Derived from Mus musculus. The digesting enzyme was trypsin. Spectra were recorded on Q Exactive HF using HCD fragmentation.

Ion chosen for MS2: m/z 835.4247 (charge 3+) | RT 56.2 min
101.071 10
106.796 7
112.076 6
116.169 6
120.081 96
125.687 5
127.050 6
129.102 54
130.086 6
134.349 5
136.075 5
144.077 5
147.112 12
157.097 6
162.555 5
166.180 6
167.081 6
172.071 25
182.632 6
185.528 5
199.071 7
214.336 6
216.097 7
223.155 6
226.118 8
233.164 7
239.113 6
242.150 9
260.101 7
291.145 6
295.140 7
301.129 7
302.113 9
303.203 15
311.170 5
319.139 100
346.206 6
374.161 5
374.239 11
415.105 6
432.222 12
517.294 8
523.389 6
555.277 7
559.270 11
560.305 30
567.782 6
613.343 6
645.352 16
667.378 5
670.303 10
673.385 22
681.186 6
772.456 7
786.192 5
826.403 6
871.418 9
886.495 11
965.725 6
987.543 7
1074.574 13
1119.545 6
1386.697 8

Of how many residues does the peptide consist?
Residues: 23.

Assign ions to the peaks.
y1+ +K 147.11 | y2+ +K(+27.99) 303.20 | y3+ +A 374.24 | y5+ +GE 560.31 | y6+ +L 673.39 | y7+ +V 772.46 | y8+ +N 886.50 | y9+ +T 987.54 | y10+ +S 1074.57 | b2+ +NG 172.07 | b3+ +F 319.14 | b4+ +I 432.22 | y1-H2O+ 129.10 | y1-NH3+ 130.09 | b3-H2O+ 301.13 | b3-NH3+ 302.11 | a2+ 144.08 | a3+ 291.15 | internal QS 216.10 | internal IQ 242.15 | imm Q 101.07 | imm F 120.08

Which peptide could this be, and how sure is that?
NGFIQSLKDDPSQSTNVLGEAK(+27.99)K
Probability: 0.90
Alternative assignments: none close